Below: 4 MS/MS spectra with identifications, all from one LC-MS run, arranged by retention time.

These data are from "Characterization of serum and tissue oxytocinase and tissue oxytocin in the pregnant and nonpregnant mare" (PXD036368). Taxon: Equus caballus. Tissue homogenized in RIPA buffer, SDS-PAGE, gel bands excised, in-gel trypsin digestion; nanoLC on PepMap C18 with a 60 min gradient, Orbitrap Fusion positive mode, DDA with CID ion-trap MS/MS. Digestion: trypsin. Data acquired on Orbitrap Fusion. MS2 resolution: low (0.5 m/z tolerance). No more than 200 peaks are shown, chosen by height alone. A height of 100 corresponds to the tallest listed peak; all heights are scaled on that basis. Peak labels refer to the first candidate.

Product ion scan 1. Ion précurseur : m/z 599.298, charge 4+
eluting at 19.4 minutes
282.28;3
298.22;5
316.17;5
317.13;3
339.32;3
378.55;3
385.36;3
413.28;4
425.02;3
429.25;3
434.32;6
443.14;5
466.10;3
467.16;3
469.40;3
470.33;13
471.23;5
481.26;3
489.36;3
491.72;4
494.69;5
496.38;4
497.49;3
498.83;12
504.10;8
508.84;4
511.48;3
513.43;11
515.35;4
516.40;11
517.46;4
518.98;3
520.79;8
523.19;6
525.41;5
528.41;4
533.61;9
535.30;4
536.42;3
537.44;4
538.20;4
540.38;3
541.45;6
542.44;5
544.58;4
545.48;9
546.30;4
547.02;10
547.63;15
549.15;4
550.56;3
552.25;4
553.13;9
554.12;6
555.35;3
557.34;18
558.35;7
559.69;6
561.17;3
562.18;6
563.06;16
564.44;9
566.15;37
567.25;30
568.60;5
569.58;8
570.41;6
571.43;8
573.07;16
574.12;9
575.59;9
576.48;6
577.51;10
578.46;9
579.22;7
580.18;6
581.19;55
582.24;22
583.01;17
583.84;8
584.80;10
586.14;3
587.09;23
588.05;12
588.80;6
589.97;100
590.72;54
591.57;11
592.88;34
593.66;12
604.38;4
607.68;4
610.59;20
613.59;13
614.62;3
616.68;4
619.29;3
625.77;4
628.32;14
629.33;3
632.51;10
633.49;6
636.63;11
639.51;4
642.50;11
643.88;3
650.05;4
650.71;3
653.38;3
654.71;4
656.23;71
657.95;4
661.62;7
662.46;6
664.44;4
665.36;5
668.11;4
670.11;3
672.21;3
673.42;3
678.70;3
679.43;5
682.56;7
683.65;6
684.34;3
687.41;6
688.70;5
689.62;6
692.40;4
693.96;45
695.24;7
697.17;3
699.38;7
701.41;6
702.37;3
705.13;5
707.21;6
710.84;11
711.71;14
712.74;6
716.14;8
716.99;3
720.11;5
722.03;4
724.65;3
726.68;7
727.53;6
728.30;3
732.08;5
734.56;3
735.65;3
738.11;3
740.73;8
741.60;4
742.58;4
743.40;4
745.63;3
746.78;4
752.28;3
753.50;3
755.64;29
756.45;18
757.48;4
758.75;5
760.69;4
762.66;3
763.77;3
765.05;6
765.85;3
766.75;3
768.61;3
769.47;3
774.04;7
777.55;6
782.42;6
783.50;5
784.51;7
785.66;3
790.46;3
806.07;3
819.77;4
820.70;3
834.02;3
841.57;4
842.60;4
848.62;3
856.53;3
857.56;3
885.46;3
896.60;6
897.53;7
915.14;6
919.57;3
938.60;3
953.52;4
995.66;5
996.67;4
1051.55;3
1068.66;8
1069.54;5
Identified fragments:
316.17 b3
413.28 y3
429.25 b4
470.33 y4
471.23 y4 iso1
557.34 y5
558.35 y5 iso1
566.15 b15 3+ or b9 2+
589.97 b16 3+
628.32 y6
629.33 y6 iso1
632.51 y13 2+
656.23 y18 3+
693.96 y19 3+
699.38 y7
755.64 b13 2+
756.45 y8
757.48 y8 iso1
885.46 y9
First choice: (ac)-SSVLHFYVRPSGHEGAASGHTR, probability 99%
Elemental formula: C104H156N34O32; Matched intensity: 25%; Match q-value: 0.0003; Taxon: Equus caballus; Neutral mass: 2393.163 Da

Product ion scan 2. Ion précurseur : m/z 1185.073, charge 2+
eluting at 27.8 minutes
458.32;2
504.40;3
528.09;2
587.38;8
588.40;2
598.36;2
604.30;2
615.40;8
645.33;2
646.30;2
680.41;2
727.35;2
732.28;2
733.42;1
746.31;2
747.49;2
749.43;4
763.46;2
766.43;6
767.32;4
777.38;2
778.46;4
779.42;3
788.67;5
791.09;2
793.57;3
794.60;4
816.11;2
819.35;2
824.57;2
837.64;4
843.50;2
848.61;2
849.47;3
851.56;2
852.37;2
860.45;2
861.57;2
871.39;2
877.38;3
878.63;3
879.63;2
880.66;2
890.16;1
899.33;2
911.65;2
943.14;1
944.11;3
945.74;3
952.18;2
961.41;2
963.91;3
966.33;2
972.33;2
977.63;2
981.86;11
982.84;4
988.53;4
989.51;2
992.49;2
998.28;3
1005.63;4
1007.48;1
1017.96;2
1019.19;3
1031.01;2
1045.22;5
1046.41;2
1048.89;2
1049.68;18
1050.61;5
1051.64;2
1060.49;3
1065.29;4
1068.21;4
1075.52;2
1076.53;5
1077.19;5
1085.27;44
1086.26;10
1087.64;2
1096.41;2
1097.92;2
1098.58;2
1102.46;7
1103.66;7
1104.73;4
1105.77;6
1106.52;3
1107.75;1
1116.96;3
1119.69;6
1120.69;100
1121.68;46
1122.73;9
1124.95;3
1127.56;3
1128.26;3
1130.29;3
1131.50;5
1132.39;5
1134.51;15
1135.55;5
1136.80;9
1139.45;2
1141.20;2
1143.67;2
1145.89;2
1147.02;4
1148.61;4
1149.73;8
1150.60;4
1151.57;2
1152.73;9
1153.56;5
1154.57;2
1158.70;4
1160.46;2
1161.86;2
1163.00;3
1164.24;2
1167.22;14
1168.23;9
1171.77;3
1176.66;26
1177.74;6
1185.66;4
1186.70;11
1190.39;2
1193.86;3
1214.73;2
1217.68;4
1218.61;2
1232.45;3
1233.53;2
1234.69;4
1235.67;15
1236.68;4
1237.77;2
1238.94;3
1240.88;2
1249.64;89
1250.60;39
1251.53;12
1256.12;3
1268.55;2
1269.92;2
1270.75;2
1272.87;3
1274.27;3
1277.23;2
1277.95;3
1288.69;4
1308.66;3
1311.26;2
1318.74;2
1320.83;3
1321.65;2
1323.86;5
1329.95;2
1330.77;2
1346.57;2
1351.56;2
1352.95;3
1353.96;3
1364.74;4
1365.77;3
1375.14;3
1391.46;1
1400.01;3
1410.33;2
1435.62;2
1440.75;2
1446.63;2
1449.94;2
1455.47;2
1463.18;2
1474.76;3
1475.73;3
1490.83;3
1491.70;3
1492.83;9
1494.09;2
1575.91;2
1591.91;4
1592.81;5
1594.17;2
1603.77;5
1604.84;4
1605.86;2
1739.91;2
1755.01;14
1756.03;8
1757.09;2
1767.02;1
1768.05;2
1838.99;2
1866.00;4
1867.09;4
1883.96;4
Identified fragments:
458.32 a4
504.40 y5
587.38 a5
615.40 b5
749.43 y7-NH3
766.43 y7
778.46 b6
849.47 a7
861.57 y8-H2O
977.63 a8
988.53 b8-NH3
989.51 b8-NH3 iso1
1005.63 b8
1049.68 y10
1050.61 y10 iso1
1085.27 y19 2+
1103.66 y11-NH3
1104.73 y11-NH3 iso1
1106.52 a9
1120.69 y11
1121.68 y11 iso1
1134.51 b9
1135.55 b9 iso1
1149.73 y20 2+
1217.68 y12-H2O
1235.67 y12
1236.68 y12 iso1
1249.64 b10
1250.60 b10 iso1
1364.74 y13
1365.77 y13 iso1
1490.83 b13
1491.70 b13 iso1
1492.83 y14
1591.91 y15
1592.81 y15 iso1
1603.77 b14
1604.84 b14 iso1
1755.01 y16
1756.03 y16 iso1
1883.96 y17
First choice: AEREEYVQEDAGIIYVGSANR, probability 99%
Elemental formula: C101H157N29O37; Matched intensity: 51%; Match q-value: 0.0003; Taxon: Equus caballus; Neutral mass: 2368.131 Da

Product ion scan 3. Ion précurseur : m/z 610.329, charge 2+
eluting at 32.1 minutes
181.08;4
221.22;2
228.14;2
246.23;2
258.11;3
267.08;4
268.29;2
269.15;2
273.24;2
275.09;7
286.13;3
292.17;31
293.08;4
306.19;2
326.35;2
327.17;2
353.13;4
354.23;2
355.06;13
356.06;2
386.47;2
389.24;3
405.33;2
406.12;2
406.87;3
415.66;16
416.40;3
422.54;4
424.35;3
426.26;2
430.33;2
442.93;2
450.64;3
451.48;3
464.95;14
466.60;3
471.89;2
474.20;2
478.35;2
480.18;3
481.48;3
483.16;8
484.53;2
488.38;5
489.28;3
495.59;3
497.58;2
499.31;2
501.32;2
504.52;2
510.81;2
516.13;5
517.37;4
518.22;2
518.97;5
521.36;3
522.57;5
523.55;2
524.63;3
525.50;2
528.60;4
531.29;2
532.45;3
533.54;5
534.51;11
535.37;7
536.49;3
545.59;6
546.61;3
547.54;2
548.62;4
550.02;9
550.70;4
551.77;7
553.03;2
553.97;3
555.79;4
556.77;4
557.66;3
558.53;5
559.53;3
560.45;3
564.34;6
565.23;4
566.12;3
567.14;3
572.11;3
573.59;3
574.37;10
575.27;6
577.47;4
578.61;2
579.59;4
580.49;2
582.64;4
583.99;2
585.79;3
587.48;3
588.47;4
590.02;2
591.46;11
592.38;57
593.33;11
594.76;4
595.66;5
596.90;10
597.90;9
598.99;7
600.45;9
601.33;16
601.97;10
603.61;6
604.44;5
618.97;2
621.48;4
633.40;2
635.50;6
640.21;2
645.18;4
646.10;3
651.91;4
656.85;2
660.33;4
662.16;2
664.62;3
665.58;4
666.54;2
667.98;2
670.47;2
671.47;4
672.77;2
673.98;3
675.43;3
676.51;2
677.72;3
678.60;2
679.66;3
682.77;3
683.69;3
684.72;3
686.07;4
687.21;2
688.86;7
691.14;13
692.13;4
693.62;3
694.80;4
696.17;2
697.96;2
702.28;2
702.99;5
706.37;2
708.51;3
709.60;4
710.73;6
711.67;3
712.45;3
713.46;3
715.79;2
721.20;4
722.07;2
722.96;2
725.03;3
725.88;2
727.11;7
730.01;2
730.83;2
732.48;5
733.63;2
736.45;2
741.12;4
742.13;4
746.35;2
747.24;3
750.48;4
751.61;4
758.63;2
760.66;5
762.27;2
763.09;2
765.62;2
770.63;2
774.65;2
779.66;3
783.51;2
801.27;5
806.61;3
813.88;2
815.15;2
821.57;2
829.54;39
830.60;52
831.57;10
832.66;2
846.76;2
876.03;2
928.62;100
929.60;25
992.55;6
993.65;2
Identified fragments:
292.17 b2
389.24 b3
405.33 y3
464.95 y8 2+
488.38 b4
587.48 b5
601.33 prec-H2O 2+
732.48 y6
733.63 y6 iso1
928.62 y8
929.60 y8 iso1
First choice: YQPVVDIVMR, probability 90%
Elemental formula: C55H90N14O15S; Matched intensity: 20%; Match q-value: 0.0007; Taxon: Equus caballus; Neutral mass: 1218.643 Da

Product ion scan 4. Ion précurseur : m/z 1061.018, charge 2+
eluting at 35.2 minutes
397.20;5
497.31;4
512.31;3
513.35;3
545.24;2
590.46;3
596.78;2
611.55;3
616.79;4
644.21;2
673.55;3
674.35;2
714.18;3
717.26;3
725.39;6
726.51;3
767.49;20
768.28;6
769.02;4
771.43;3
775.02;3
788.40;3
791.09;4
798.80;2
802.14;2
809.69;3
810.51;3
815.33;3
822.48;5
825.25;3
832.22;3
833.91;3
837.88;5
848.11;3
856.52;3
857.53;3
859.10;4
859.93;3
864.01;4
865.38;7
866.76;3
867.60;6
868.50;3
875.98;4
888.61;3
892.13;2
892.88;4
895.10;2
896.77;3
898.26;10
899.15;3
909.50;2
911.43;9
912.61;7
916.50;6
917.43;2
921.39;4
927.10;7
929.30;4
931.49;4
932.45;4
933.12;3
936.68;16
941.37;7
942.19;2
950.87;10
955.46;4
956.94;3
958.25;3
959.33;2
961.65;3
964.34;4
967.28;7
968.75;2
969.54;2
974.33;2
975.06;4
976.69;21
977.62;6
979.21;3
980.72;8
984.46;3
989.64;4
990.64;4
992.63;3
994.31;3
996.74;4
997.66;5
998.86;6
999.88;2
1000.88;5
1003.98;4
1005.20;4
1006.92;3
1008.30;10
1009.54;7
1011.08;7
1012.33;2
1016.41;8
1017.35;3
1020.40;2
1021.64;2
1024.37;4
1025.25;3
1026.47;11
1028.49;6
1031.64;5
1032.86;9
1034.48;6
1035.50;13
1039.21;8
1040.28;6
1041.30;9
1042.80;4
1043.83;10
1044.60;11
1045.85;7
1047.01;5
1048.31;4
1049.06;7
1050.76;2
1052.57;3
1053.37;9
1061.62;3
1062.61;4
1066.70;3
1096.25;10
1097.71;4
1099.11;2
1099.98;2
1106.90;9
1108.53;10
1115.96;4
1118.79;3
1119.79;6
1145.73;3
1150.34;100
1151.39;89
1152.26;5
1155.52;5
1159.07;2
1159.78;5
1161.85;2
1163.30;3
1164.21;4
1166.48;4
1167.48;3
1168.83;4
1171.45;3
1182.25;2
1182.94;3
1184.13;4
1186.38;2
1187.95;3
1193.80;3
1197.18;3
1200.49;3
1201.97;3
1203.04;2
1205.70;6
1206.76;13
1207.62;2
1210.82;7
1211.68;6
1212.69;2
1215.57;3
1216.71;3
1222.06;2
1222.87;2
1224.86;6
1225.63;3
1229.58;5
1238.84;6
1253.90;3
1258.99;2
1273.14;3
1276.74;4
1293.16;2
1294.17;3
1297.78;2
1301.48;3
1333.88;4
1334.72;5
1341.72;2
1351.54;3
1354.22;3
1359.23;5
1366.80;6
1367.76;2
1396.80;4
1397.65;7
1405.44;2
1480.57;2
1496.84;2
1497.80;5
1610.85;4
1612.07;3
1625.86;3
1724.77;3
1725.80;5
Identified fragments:
397.20 y3
497.31 b5
512.31 y4
725.39 y6
726.51 y6 iso1
771.43 b7-NH3
788.40 b7
898.26 b8-H2O
899.15 b8-H2O iso1
911.43 y8
916.50 b8
917.43 b8 iso1
1035.50 a9
1724.77 b15
First choice: LGPNDQYKFFSVNVDYSK, probability 90%
Elemental formula: C98H141N23O30; Matched intensity: 7%; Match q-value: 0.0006; Taxon: Equus caballus; Neutral mass: 2120.021 Da